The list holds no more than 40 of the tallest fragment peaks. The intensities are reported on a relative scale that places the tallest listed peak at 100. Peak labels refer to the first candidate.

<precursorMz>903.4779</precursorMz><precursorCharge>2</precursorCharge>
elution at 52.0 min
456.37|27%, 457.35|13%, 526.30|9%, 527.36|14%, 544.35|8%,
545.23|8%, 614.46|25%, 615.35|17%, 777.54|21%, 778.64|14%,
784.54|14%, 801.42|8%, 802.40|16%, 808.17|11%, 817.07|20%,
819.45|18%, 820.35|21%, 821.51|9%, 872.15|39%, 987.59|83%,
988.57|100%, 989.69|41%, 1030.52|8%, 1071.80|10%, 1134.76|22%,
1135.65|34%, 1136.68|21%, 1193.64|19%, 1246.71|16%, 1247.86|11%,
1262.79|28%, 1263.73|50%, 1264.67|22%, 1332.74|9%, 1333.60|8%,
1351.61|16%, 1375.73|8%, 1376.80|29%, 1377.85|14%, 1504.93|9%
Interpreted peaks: 456.37 [y4], 614.46 [y6], 777.54 [y7], 987.59 [y9], 1134.76 [y10], 1262.79 [y11], 1375.73 [y12], 544.35 [b6], 819.45 [b8], 526.30 [b6-18], 801.42 [b8-18], 802.40 [b8-17], 1332.74 [b13-18], 527.36 [b6-17 or y5], 778.64 [y7 isotope], 1333.60 [b13-18 isotope]
Sequence: SSQGAIQM[Oxidation]PLYSAPIVK
Match confidence: 99%
Modified residues: oxidation on M8; Elemental formula: C80H132N20O25S; Matched intensity: 37%; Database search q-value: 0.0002; Order not shown by the fragments: S1-A5, P9-L10, S12-A13, P14-K17

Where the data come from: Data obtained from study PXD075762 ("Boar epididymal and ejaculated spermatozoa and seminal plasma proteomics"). The sample material stems from Sus scrofa domesticus. Experimental condition: strain: Pietrain; material: ejaculated spermatozoa; health: mature fertile; fraction: gel band 3; extract: SDS extraction, SDS-PAGE in-gel tryptic digest. Proteins were digested with trypsin. Acquired on LTQ Orbitrap Velos with CID. Fragment m/z values are accurate only to about 0.5.